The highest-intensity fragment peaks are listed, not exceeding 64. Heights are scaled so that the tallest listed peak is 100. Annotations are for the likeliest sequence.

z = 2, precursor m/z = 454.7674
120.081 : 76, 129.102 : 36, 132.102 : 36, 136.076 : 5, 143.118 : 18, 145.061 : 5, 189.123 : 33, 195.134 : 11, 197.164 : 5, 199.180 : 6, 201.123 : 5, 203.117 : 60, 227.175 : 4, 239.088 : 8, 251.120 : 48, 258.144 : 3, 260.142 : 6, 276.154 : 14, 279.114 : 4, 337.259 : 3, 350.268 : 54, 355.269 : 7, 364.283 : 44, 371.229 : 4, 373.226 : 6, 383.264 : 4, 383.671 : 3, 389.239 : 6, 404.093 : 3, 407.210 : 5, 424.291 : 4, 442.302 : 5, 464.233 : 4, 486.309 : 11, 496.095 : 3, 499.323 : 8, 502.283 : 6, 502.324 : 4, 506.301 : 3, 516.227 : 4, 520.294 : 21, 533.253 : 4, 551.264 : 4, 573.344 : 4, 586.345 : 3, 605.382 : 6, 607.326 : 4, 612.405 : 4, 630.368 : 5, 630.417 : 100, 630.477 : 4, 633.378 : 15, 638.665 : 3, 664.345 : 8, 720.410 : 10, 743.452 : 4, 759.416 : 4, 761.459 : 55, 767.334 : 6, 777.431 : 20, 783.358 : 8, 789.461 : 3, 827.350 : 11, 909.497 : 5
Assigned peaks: 120.081 (Imm-F), 132.102 (y1+), 145.061 (int(SG)), 189.123 (y2+), 199.180 (int(IL-CO)), 201.123 (int(LS)), 227.175 (int(IL)), 251.120 (a2+), 258.144 (y3-H2O+), 260.142 (int(MK)), 276.154 (y3+), 279.114 (b2+), 355.269 (int(KIL)), 371.229 (y4-H2O+), 373.226 (int(MKI)), 389.239 (y4+), 407.210 (b3+), 442.302 (int(KILS)), 486.309 (int(MKIL)), 502.283 (b4-H2O+), 502.324 (y5+), 520.294 (b4+), 605.382 (a5+), 612.405 (y6-H2O+), 630.417 (y6+), 633.378 (b5+), 720.410 (b6+), 743.452 (y7-H2O+), 759.416 (b7-H2O+), 761.459 (y7+), 777.431 (b7+)
Top hit: FMKILSGL
Assignment confidence: 0.99
Other candidates: none close
Mods: none
Calculated monoisotopic mass: 907.5201 Da
Precursor error: +0.2 ppm
Intensity explained: 60%
Backbone bonds with an ion: 7 of 7
Protein match: Apoptosis inhibitor 5 (API5, Q9BZZ5)
Residues: 194-201

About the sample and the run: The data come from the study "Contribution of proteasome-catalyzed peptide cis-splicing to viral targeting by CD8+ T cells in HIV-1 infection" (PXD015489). organism=Homo sapiens. Sample conditions: strain: C8166; material: T cell line cells; treatment: uninfected; extract: HLA class I-bound peptides (W6/32 immunoprecipitation). Sample preparation did not include digestion with a protease. Mass spectrometer: Orbitrap Fusion Lumos.